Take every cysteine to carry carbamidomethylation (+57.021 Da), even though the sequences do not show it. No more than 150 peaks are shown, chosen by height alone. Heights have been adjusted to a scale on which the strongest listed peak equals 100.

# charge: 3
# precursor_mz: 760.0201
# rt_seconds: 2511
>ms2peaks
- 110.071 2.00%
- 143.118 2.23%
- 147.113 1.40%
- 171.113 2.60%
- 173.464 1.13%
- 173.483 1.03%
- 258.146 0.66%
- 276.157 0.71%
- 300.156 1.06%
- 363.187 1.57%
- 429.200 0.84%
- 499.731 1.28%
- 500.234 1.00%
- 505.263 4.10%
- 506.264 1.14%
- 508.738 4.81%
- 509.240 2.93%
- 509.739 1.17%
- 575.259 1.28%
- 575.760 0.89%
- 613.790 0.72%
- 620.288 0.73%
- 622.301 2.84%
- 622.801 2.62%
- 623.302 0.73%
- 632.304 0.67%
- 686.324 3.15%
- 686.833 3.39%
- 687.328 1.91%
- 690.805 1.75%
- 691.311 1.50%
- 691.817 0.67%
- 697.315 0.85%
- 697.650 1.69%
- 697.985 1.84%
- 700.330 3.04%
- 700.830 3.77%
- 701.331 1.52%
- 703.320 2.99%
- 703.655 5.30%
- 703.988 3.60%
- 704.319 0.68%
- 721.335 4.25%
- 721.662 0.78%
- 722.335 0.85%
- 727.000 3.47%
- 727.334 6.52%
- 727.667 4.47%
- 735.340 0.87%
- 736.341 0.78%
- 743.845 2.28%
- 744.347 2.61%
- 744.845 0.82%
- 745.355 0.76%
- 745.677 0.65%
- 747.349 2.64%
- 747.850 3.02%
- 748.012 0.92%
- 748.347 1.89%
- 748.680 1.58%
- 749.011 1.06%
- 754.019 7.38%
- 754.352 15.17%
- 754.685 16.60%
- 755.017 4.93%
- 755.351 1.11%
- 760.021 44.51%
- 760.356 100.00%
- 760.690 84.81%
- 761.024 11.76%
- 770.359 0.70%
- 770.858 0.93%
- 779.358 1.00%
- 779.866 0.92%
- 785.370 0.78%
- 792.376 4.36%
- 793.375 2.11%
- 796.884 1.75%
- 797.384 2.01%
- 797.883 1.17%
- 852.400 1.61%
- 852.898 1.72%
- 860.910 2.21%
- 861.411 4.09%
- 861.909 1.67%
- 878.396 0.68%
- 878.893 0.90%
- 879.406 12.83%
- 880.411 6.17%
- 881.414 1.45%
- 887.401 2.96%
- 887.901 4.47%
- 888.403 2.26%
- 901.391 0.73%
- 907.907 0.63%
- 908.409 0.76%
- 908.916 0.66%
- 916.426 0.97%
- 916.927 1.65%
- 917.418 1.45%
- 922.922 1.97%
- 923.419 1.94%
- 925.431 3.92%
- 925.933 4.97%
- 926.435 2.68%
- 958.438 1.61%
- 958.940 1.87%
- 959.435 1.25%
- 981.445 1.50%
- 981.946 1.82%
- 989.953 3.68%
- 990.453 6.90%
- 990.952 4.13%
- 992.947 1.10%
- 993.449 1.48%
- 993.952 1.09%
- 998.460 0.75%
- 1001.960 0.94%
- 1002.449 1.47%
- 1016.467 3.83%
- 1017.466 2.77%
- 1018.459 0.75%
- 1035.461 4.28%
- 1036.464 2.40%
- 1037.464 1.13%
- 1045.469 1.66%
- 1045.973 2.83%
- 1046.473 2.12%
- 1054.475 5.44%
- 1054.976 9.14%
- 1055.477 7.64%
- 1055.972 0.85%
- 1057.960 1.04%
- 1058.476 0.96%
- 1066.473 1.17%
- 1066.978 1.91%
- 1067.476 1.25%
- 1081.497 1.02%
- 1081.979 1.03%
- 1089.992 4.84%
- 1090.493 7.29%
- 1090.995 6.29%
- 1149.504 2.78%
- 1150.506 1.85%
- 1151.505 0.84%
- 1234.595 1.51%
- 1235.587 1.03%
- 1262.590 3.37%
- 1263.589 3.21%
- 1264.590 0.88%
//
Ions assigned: 110.071 (Imm-H) | 143.118 (a2) | 147.113 (y1) | 171.113 (b2) | 258.146 (y2-H2O) | 276.157 (y2) | 300.156 (b3) | 363.187 (y3) | 429.200 (b4) | 499.731 (y10-H2O 2+) | 500.234 (y10-H2O 2+ iso1) | 505.263 (y5) | 506.264 (y5 iso1) | 508.738 (y10 2+) | 509.240 (y10 2+ iso1) | 509.739 (y10 2+ iso2) | 613.790 (y12-NH3 2+) | 620.288 (y6) | 622.301 (y12 2+) | 622.801 (y12 2+ iso1) | 623.302 (y12 2+ iso2) | 690.805 (y13 2+) | 691.311 (y13 2+ iso1) | 691.817 (y13 2+ iso2) | 700.330 (b12 2+) | 700.830 (b12 2+ iso1) | 701.331 (b12 2+ iso2) | 703.320 (y19 3+) | 703.655 (y19 3+ iso1) | 703.988 (y19 3+ iso2) | 704.319 (y19 3+ iso3) | 721.335 (y7) | 722.335 (y7 iso1) | 727.000 (y20 3+) | 727.334 (y20 3+ iso1) | 727.667 (y20 3+ iso2) | 743.845 (b13 2+) | 744.347 (b13 2+ iso1) | 744.845 (b13 2+ iso2) | 747.349 (y14 2+) | 747.850 (y14 2+ iso1) | 748.347 (y14 2+ iso2) | 754.019 (p-H2O 3+) | 754.352 (p-NH3 3+) | 754.685 (p-NH3 3+ iso1) | 755.017 (p-NH3 3+ iso2) | 755.351 (p-NH3 3+ iso3) | 760.021 (p 3+) | 760.356 (p 3+ iso1) | 760.690 (p 3+ iso2) | 761.024 (p 3+ iso3) | 770.359 (b14-H2O 2+) | 770.858 (b14-H2O 2+ iso1) | 779.358 (b14 2+) | 779.866 (b14 2+ iso1) | 785.370 (b7) | 792.376 (y8) | 793.375 (y8 iso1) | 796.884 (y15 2+) | 797.384 (y15 2+ iso1) | 797.883 (y15 2+ iso2) | 852.400 (y16-NH3 2+) | 852.898 (y16-NH3 2+ iso1) | 860.910 (y16 2+) | 861.411 (y16 2+ iso1) | 861.909 (y16 2+ iso2) | 878.396 (b16-H2O 2+) | 878.893 (b16-NH3 2+) | 879.406 (y9) | 880.411 (y9 iso1) | 881.414 (y9 iso2) | 887.401 (b16 2+) | 887.901 (b16 2+ iso1) | 888.403 (b16 2+ iso2) | 916.426 (y17-H2O 2+) | 916.927 (y17-NH3 2+) | 922.922 (b17 2+) | 923.419 (b17 2+ iso1) | 925.431 (y17 2+) | 925.933 (y17 2+ iso1) | 926.435 (y17 2+ iso2) | 958.438 (b18 2+) | 958.940 (b18 2+ iso1) | 959.435 (b18 2+ iso2) | 981.445 (y18-NH3 2+) | 981.946 (y18-NH3 2+ iso1) | 989.953 (y18 2+) | 990.453 (y18 2+ iso1) | 990.952 (y18 2+ iso2) | 992.947 (b19-H2O 2+) | 993.449 (b19-NH3 2+) | 993.952 (b19-NH3 2+ iso1) | 998.460 (y10-H2O) | 1001.960 (b19 2+) | 1016.467 (y10) | 1017.466 (y10 iso1) | 1035.461 (b9) | 1036.464 (b9 iso1) | 1037.464 (b9 iso2) | 1045.469 (y19-H2O 2+) | 1045.973 (y19-H2O 2+ iso1) | 1046.473 (y19-H2O 2+ iso2) | 1054.475 (y19 2+) | 1054.976 (y19 2+ iso1) | 1055.477 (y19 2+ iso2) | 1055.972 (y19 2+ iso3) | 1057.960 (b20-NH3 2+) | 1066.473 (b20 2+) | 1066.978 (b20 2+ iso1) | 1067.476 (b20 2+ iso2) | 1089.992 (y20 2+) | 1090.493 (y20 2+ iso1) | 1090.995 (y20 2+ iso2) | 1149.504 (b10) | 1150.506 (b10 iso1) | 1151.505 (b10 iso2) | 1234.595 (a11) | 1262.590 (b11) | 1263.589 (b11 iso1) | 1264.590 (b11 iso2)
Peptide call: VAEEEQVLDNLHSATDAASEK plus a sodium ion in place of a proton (+21.982 Da), site not determined - strong, 90%
Protein: Reticulon-like protein (rtn1, B6JZ25)
Protein's organism: Schizosaccharomyces japonicus

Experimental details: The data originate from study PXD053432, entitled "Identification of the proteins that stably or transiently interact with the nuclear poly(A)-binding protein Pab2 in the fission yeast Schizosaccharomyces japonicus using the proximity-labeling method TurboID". Sample source (organism): Schizosaccharomyces japonicus. Recorded for this sample: material: vegetative cells; genotype: Pab2-TurboID fusion; treatment: bait: Pab2-TurboID proximity labeling; extract: streptavidin enrichment of biotinylated proteins. Digestion enzyme: trypsin. The instrument was Orbitrap Fusion, and the fragmentation method was HCD.